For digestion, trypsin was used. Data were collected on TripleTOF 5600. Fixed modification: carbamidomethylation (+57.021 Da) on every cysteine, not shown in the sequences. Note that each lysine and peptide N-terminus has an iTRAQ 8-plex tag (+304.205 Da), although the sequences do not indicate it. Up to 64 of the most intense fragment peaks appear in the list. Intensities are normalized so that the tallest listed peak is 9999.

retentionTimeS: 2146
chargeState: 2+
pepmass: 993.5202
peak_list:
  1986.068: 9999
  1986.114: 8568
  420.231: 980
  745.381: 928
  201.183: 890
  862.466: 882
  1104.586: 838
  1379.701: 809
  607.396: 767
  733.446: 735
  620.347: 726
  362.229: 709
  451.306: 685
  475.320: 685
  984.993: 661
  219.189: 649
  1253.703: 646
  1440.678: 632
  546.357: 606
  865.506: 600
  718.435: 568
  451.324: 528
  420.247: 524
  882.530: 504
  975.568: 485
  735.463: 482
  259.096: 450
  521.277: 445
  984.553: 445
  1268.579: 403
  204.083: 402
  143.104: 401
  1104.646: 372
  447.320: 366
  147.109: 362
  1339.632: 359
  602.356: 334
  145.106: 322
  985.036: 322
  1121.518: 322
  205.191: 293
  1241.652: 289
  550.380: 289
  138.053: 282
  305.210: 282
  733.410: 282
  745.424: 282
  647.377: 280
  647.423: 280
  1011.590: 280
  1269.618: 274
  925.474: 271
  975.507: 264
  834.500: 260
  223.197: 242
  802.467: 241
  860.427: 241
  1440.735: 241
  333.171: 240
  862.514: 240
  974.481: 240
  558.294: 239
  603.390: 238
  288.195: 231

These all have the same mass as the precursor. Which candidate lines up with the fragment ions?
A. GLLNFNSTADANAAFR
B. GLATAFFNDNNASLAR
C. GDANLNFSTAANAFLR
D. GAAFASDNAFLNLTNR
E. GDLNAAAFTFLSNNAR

B.

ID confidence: almost certain, 99%
Explained peaks: 745.38 (y7), 860.43 (y8), 974.48 (y9), 1121.52 (y10), 1268.58 (y11), 1339.63 (y12), 1440.68 (y13), 362.23 (b1), 475.32 (b2), 546.36 (b3), 647.42 (b4), 718.44 (b5), 865.51 (b6), 1241.65 (b9), 447.32 (a2), 984.55 (precursor-H2O++), 984.99 (precursor-NH3++), 305.21 (intact tag)